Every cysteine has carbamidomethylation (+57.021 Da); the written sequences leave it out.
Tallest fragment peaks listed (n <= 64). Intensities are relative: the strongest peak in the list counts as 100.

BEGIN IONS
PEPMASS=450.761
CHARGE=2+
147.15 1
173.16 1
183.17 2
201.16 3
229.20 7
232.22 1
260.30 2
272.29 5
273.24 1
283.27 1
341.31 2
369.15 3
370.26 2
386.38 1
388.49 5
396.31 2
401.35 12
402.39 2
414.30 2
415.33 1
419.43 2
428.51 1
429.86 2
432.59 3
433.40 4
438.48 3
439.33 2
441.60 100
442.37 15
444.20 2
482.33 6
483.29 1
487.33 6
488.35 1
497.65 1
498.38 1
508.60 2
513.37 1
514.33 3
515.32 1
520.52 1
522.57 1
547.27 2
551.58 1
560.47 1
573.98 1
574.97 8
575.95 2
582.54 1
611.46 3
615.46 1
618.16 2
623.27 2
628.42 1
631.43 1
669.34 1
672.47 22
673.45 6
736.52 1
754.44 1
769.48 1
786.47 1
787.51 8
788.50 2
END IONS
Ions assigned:
  201.16 a2
  229.20 b2
  441.60 prec-H2O++
  487.33 y4
  488.35 y4 13C
  672.47 y6
  673.45 y6 13C
  787.51 y7
  788.50 y7 13C
Candidate: IDGQVQLK
Estimated confidence: 0.99
Could also be: nothing close
Molecular formula: C39H69N11O13
Theoretical neutral mass: 899.5076 Da
Intensity explained: 54%
Precursor neutral mass: 899.507 Da
Residues the ladder does not order: G3-Q4, V5-K8

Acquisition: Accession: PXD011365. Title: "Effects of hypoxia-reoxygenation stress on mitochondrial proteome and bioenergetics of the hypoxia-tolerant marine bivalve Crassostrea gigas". Origin (species): Magallana gigas. Sample conditions: material: gill mitochondria; extract: phosphoprotein-enriched mitochondrial proteins. Proteolysis: trypsin. Expect fragment mass errors of up to 0.5 m/z.